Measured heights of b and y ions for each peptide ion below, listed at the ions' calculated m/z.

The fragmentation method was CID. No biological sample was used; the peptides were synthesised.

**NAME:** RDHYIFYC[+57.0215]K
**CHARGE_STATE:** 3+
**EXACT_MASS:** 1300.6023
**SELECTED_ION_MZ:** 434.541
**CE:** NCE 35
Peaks
136.571/18 b2^2+
147.113/1 y1
205.101/5 b3^2+
272.135/10 b2
286.632/35 b4^2+
307.143/5 y2
309.141/5 y4^2+
343.174/35 b5^2+
365.683/4 y5^2+
409.194/64 b3
416.709/10 b6^2+
447.215/8 y6^2+
470.207/19 y3
498.240/4 b7^2+
515.744/2 y7^2+
572.258/41 b4
573.258/13 y8^2+
578.256/2 b8^2+
617.275/100 y4
685.342/8 b5
730.359/26 y5
832.410/2 b6
893.423/3 y6
995.473/1 b7

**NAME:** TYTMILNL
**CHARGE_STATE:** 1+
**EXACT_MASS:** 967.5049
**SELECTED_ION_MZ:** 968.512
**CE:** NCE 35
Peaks
359.229/3 y3
366.166/5 b3
472.313/16 y4
497.206/11 b4
603.353/8 y5
610.291/79 b5
704.401/21 y6
723.375/100 b6
837.417/73 b7

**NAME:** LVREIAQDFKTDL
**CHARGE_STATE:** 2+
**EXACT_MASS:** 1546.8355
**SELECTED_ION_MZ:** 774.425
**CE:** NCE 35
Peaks
369.261/2 b3
476.271/5 y4
498.303/3 b4
590.298/1 y10^2+
600.840/4 b10^2+
611.388/9 b5
623.340/100 y5
651.364/21 b11^2+
668.349/3 y11^2+
682.425/8 b6
708.878/59 b12^2+
717.883/17 y12^2+
738.367/7 y6
810.483/13 b7
866.425/1 y7
925.510/47 b8
937.463/4 y8
1050.547/1 y9
1072.579/29 b9
1200.674/11 b10

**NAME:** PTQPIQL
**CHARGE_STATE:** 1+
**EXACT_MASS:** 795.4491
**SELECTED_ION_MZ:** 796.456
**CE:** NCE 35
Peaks
260.160/7 y2
327.166/14 b3
373.245/2 y3
424.219/5 b4
470.297/100 y4
537.303/27 b5
598.356/17 y5
665.362/60 b6
699.404/2 y6

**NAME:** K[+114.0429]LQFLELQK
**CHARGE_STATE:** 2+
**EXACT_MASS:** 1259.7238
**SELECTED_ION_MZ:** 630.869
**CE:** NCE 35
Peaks
259.153/1 y4^2+
275.171/11 y2
356.229/46 b2
372.724/5 b5^2+
388.255/49 y3
389.229/7 y6^2+
437.245/2 b6^2+
484.288/58 b3
493.787/1 b7^2+
509.800/2 y8^2+
517.298/59 y4
557.816/3 b8^2+
744.440/45 b5
777.451/93 y6
873.483/46 b6
905.509/100 y7
986.567/32 b7
1018.593/10 y8
1114.625/33 b8